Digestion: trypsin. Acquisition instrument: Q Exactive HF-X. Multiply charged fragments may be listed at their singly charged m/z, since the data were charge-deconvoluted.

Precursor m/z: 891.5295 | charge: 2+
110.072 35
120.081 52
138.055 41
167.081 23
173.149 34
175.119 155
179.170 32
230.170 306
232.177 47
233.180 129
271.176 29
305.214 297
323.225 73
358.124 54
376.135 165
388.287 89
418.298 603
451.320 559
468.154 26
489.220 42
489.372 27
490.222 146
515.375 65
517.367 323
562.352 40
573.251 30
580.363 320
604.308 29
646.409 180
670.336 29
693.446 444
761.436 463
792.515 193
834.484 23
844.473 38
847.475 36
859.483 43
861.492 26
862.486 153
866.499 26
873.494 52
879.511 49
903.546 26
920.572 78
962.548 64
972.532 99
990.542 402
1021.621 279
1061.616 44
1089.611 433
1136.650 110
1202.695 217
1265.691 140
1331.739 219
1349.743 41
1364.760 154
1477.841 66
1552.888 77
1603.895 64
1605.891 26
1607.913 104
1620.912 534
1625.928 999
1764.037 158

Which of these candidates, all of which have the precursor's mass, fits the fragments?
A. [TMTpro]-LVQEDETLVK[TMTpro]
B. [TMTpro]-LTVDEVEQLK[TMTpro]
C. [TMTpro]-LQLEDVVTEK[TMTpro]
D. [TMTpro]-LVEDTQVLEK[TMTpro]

It's D: [TMTpro]-LVEDTQVLEK[TMTpro].

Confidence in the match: very strong, 99%
Peak identities:
451.320	y1
580.363	y2
693.446	y3
792.515	y4
920.572	y5
1021.621	y6
1136.650	y7
1265.691	y8
1364.760	y9
418.298	b1
517.367	b2
646.409	b3
761.436	b4
862.486	b5
990.542	b6
1089.611	b7
1202.695	b8
1331.739	b9
562.352	y2-H2O
903.546	y5-NH3
844.473	b5-H2O
972.532	b6-H2O
489.372	a2
834.484	a5
962.548	a6
1061.616	a7
305.214	tag ion